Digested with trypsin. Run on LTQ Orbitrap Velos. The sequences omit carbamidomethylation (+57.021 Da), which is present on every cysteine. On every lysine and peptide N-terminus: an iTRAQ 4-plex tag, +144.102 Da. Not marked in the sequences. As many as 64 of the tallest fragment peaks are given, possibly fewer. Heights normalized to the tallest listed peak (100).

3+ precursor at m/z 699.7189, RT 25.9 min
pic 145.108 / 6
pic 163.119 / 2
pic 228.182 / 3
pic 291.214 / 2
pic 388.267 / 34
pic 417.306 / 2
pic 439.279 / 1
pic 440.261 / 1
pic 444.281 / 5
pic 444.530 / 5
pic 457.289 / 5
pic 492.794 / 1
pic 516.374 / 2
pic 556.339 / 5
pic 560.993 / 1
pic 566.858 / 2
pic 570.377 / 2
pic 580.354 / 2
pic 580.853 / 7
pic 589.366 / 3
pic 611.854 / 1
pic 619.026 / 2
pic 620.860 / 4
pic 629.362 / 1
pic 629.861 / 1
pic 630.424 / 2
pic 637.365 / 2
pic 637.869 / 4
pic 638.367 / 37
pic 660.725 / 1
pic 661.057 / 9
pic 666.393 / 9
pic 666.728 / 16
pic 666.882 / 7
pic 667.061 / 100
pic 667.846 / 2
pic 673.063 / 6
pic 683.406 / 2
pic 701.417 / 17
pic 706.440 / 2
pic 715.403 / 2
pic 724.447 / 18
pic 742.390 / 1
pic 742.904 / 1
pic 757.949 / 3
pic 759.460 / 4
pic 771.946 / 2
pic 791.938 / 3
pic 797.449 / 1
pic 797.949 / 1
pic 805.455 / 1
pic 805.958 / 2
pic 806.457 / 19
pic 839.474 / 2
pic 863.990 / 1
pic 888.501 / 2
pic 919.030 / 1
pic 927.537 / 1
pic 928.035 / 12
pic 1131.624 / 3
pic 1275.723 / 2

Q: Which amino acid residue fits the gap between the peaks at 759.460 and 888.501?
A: The separation is 129.041, consistent with glutamate (E) at residue mass 129.043.

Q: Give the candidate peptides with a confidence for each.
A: KVNEEKDGPIS[+79.9663]PK
Confidence in the match: confident
Not ruled out: -

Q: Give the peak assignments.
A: 291.21 (y1); 388.27 (y2); 417.31 (b1); 516.37 (b2); 759.46 (b4); 888.50 (b5); 580.85 (b6^2); 1275.72 (b7); 638.37 (b7^2); 666.88 (b8^2); 715.40 (b9^2); 771.95 (b10^2); 457.29 (y3-H3PO4); 570.38 (y4-H3PO4); 724.45 (y6-H3PO4); 839.47 (y7-H3PO4); 556.34 (y8-H3PO4^2); 620.86 (y9-H3PO4^2); 791.94 (y12-H3PO4^2); 629.36 (b7-H2O^2); 806.46 (b11-H3PO4^2); 667.06 (parent-H3PO4^3); 145.11 (tag ion); 629.86 (b7-H2O^2+i)

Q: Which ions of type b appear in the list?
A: b1, b2, b4, b5, b6, b7, b8, b9 and b10.

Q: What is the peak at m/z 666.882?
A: mz=666.882; ion=b8^2; description=the first 8 residues (KVNEEKDG), charge 2+